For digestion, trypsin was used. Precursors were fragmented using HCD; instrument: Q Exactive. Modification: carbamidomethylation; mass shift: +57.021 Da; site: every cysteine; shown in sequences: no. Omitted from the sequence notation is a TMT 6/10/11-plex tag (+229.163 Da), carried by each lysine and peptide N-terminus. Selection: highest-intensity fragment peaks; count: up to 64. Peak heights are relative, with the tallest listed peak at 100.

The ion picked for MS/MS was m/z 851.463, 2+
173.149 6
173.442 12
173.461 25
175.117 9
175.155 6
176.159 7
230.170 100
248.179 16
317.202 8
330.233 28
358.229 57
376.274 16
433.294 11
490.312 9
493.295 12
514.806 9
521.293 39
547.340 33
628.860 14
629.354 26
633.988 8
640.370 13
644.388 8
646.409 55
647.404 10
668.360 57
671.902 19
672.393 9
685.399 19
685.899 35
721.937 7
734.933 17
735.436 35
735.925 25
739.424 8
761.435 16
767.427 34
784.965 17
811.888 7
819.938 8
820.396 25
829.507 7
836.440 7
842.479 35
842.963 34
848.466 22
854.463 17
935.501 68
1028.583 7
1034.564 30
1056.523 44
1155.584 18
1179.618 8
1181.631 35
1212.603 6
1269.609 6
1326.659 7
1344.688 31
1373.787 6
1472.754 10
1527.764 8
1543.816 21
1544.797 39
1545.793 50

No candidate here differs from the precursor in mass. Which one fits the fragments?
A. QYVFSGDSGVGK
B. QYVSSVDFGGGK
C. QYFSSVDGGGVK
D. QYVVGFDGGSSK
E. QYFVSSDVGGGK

E = QYFVSSDVGGGK.

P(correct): 99%
Fragment matches: 230.17 whole tag, 330.23 a(1), 358.23 b(1), 376.27 y(1), 433.29 y(2), 490.31 y(3), 493.30 a(2), 521.29 b(2), 547.34 y(4), 640.37 a(3), 646.41 y(5), 668.36 b(3), 761.44 y(6), 767.43 b(4), 836.44 b(5)-H2O, 842.96 p-NH3++, 848.47 y(7), 854.46 b(5), 935.50 y(8), 1034.56 y(9), 1056.52 b(7), 1155.58 b(8), 1181.63 y(10), 1212.60 b(9), 1269.61 b(10), 1326.66 b(11), 1344.69 y(11)